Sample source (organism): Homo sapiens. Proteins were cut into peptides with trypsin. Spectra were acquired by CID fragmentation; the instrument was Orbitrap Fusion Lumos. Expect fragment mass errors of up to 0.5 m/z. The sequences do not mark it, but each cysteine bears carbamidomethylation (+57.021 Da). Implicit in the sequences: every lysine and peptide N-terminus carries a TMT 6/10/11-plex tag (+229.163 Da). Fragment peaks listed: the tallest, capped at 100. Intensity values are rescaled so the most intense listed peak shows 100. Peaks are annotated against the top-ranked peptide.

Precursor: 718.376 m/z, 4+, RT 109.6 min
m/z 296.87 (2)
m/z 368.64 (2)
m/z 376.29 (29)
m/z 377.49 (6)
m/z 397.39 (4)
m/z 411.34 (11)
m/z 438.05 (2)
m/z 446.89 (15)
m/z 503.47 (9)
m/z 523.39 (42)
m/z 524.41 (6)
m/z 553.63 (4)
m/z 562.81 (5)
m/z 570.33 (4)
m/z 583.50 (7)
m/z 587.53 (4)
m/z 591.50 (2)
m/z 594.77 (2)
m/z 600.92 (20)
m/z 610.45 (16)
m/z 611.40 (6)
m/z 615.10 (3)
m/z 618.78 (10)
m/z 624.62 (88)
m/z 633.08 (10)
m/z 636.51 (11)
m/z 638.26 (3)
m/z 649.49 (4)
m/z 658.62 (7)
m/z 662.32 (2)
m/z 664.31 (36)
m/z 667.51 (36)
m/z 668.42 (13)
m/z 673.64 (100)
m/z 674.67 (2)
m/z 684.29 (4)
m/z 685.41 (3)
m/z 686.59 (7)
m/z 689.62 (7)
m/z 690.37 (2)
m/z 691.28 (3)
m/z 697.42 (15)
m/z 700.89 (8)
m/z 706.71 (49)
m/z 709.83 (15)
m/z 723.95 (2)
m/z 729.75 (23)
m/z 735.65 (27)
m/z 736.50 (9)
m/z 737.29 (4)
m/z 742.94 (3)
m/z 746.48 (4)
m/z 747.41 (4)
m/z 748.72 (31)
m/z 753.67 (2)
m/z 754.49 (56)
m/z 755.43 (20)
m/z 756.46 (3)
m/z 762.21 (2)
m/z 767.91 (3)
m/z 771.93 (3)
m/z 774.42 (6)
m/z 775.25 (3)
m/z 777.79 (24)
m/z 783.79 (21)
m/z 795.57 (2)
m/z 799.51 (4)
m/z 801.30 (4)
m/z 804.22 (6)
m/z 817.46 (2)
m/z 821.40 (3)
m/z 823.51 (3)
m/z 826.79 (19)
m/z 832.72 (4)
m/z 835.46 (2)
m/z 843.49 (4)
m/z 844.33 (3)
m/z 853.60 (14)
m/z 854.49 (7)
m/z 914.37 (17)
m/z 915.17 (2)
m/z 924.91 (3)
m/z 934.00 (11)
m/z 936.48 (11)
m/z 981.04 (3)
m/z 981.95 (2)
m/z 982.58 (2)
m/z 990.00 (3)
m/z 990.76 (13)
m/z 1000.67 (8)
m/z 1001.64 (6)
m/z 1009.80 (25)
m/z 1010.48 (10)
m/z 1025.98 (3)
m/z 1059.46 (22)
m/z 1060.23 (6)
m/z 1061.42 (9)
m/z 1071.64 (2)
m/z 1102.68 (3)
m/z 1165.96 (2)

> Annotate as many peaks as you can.
376.29 -> y1, 411.34 -> b5 2+, 446.89 -> b6 2+, 503.47 -> b7 2+, 523.39 -> y2, 524.41 -> y2 iso1, 570.33 -> b3, 600.92 -> b14 3+, 610.45 -> y3, 611.40 -> y3 iso1, 624.62 -> b15 3+, 633.08 -> b9 2+, 649.49 -> y4-H2O, 667.51 -> y4, 668.42 -> y4 iso1, 673.64 -> b16 3+, 706.71 -> b17 3+, 735.65 -> b18 3+, 746.48 -> b11 2+, 754.49 -> y5, 755.43 -> y5 iso1, 783.79 -> b20 3+, 821.40 -> b5, 853.60 -> y6, 854.49 -> y6 iso1, 1000.67 -> y7, 1001.64 -> y7 iso1, 1009.80 -> b16 2+, 1059.46 -> b17 2+, 1071.64 -> y8, 1102.68 -> b18 2+

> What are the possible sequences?
NPENHALCVLNGHNAFVSGSFK (secure, 99%)

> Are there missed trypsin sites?
No site was missed.

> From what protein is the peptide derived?
General transcription factor 3C polypeptide 3 (GTF3C3, Q9Y5Q9), residues 729 to 750.

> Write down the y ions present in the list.
y1, y2, y3, y4, y5, y6, y7 and y8.